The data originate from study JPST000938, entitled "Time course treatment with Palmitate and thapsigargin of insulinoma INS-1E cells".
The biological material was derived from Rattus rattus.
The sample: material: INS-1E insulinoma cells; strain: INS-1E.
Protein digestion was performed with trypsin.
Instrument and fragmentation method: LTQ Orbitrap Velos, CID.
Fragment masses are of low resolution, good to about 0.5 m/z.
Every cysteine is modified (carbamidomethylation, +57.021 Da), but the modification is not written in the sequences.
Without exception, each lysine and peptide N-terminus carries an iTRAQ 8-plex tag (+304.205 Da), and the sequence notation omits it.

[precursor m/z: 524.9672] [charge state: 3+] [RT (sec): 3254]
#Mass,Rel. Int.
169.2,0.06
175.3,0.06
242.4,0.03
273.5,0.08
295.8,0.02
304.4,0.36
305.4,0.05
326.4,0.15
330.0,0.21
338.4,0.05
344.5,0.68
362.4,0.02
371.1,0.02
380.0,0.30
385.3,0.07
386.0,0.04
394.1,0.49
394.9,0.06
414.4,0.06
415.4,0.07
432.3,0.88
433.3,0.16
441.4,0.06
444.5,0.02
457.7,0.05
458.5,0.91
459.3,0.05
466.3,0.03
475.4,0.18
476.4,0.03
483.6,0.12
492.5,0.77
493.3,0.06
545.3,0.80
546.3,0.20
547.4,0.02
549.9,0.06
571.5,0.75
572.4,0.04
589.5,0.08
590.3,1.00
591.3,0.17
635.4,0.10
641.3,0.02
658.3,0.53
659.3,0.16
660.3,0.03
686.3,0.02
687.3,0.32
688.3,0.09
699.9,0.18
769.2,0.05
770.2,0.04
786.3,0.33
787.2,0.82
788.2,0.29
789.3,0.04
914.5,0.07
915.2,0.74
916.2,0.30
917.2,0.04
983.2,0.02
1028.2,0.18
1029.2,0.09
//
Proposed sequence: GLDPVEILQER, 0.99
Molecular formula: C62[13C]7H117N18[15N]O22
Calculated monoisotopic mass: 1571.8826 Da
Error: -1.8 ppm
Intensity explained: 79%
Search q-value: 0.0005
Precursor neutral mass: 1571.880 Da
Order not shown by the fragments: G1-L2
Marked peaks: 590.3 [b3]; 458.5 [b6²⁺]; 432.3 [y3]; 787.2 [y6]; 545.3 [y4]; 492.5 [y8²⁺]; 571.5 [b8²⁺]; 915.2 [b6]; 658.3 [y5]; 394.1 [y6²⁺ or b5²⁺]; 304.4 [y2]; 786.3 [b5]; 687.3 [b4]; 916.2 [b6 13C]; 788.2 [y6 13C]; 330.0 [y5²⁺]; 546.3 [y4 13C]; 475.4 [b2]; 699.9 [b10²⁺]; 591.3 [b3 13C]; 659.3 [y5 13C]; 433.3 [y3 13C]; 483.6 [y8-H2O²⁺ or y8-NH3²⁺]; 635.4 [b9²⁺]; 688.3 [b4 13C]; 549.9 [y9²⁺]; 476.4 [b2 13C]